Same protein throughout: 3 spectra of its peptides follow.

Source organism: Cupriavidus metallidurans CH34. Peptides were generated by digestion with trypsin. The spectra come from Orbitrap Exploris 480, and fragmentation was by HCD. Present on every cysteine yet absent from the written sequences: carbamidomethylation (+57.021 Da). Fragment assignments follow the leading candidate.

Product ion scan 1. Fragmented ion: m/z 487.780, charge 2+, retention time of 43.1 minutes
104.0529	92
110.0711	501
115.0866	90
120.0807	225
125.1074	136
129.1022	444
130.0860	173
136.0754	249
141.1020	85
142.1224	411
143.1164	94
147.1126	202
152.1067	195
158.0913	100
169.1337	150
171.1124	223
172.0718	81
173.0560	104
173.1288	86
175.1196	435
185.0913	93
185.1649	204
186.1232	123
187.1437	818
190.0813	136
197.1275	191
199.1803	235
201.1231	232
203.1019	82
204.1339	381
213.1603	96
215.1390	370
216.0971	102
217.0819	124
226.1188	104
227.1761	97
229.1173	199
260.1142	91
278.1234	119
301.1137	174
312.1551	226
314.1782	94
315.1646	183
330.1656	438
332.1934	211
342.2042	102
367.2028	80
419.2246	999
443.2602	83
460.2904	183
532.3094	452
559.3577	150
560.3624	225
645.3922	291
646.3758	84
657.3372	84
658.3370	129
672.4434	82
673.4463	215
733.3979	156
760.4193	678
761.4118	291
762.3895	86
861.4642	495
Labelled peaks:
147.1126: y1
204.1339: y2
332.1934: y3
419.2246: y4
532.3094: y5
645.3922: y6
760.4193: y7
861.4642: y8
215.1390: b2
330.1656: b3
129.1022: y1-18
130.0860: y1-17
186.1232: y2-18
315.1646: y3-17
197.1275: b2-18
312.1551: b3-18
187.1437: a2
173.1288: int(IS-28)
199.1803: int(LI-28)
201.1231: int(IS)
216.0971: int(SQ)
217.0819: int(TD)
227.1761: int(LI)
229.1173: int(DL)
342.2042: int(DLI)
Top hit: LTDLISQGK (confident)
Likely also present: DGQLVVVSR, 2+, precursor 486.78. Ions: b2 173.0560, y1 175.1196, b3 301.1137, y4 460.2904, y5 559.3577, y6 672.4434

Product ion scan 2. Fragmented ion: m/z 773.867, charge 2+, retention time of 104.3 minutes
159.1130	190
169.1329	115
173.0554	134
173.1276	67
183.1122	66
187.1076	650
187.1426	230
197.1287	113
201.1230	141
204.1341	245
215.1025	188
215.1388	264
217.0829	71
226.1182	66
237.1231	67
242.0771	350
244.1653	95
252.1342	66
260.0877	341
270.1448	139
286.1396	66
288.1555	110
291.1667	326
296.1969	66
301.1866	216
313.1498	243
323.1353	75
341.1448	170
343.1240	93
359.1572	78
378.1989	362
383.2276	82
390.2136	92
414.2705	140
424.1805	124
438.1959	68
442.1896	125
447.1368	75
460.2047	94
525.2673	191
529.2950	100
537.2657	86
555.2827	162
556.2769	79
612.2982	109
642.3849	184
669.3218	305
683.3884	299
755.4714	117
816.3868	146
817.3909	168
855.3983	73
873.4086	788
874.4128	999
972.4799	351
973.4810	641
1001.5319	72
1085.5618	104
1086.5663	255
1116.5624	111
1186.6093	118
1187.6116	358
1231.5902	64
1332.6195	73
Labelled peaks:
244.1653: y2
301.1866: y3
414.2705: y4
529.2950: y5
642.3849: y6
755.4714: y7
1001.5319: y9
1116.5624: y10
1231.5902: y11
1332.6195: y12
215.1025: b2
187.1076: a2
288.1555: a3
Top hit: DVTDDDMILDIGPK (confident)
Likely also present: GDSVTLVGFGSFSSGK, 2+, precursor 772.88. Ions: b2 173.0554, y2 204.1341, b3 260.0877, y3 291.1667, b4 359.1572, y4 378.1989, b5 460.2047, y5 525.2673, y6 612.2982, y7 669.3218, y8 816.3868, y9 873.4086, y10 972.4799, y11 1085.5618, y12 1186.6093

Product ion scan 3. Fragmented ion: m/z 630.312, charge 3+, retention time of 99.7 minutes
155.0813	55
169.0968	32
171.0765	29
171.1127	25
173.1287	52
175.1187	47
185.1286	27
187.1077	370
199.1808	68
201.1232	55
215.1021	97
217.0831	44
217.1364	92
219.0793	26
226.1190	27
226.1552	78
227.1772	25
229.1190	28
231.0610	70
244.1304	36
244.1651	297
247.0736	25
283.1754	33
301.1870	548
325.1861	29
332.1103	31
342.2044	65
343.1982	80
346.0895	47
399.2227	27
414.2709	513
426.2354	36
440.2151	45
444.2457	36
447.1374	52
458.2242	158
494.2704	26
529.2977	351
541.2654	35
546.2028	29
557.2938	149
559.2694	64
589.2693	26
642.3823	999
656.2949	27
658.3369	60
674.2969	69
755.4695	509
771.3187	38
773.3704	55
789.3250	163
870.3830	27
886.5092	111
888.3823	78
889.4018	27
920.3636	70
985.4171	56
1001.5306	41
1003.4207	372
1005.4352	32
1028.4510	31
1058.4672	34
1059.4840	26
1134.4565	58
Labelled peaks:
244.1651: y2
301.1870: y3
414.2709: y4
529.2977: y5
642.3823: y6
755.4695: y7
886.5092: y8
1001.5306: y9
215.1021: b2
343.1982: b3
458.2242: b4
557.2938: b5
658.3369: b6
773.3704: b7
888.3823: b8
1003.4207: b9
1134.4565: b10
226.1552: y2-18
283.1754: y3-18
325.1861: b3-18
440.2151: b4-18
870.3830: b8-18
985.4171: b9-18
187.1077: a2
155.0813: int(GP)
171.1127: int(IG)
173.1287: int(VT-28)
199.1808: int(IL-28)
201.1232: int(VT)
217.0831: int(TD)
219.0793: int(DM-28)
227.1772: int(IL)
229.1190: int(LD)
231.0610: int(DD)
244.1304: int(KD)
247.0736: int(DM)
332.1103: int(TDD)
342.2044: int(ILD)
346.0895: int(DDD)
399.2227: int(LDIG)
444.2457: int(KDVT)
447.1374: int(TDDD)
Top hit: DVKDVTDDDMILDIGPK (confident)

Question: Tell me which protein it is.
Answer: Phosphoglycerate kinase (pgk2, Q1LR39).

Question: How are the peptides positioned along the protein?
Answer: LTDLISQGK (27-35), DVKDVTDDDMILDIGPK (304-320), DVTDDDMILDIGPK (307-320).

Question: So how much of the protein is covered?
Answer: In residues: 26 of 418, or 6%.